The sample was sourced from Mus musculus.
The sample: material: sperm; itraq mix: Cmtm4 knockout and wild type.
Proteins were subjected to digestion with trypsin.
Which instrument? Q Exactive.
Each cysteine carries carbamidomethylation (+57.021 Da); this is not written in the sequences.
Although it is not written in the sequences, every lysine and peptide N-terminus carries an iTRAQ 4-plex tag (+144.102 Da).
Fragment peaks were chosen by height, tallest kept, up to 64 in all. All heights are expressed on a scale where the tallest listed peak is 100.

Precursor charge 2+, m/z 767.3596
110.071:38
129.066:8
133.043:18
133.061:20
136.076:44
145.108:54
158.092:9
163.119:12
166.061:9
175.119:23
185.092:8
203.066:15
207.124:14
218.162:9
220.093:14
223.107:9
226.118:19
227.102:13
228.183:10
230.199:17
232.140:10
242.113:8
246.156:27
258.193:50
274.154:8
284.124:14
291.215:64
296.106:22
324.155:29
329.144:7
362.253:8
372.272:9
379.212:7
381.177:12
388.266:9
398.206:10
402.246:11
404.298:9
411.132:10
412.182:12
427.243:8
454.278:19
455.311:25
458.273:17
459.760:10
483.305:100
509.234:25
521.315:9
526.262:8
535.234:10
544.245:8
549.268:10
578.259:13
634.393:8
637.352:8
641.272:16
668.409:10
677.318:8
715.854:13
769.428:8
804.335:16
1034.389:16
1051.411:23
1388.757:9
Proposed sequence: LPQPPEGQCYSN (prob. 0.90)
Calculated mass: 1532.7051 Da; Precursor error: -0.3 ppm; Backbone bonds with an ion: 4 of 11; Neutral mass: 1532.705 Da; Order not shown by the fragments: P2-Q3, P4-Y10
Explained peaks:
133.061 y1
220.093 y2
1051.411 y9
258.193 b1
483.305 b3
203.066 y2-NH3
1034.389 y9-NH3
230.199 a1
455.311 a3
284.124 internal-PEG
324.155 internal-PPE
381.177 internal-PPEG
411.132 internal-CYS
412.182 internal-PEGQ
509.234 internal-PPEGQ
549.268 internal-PQPPE
133.043 immonium C(cam)
136.076 immonium Y
145.108 tag ion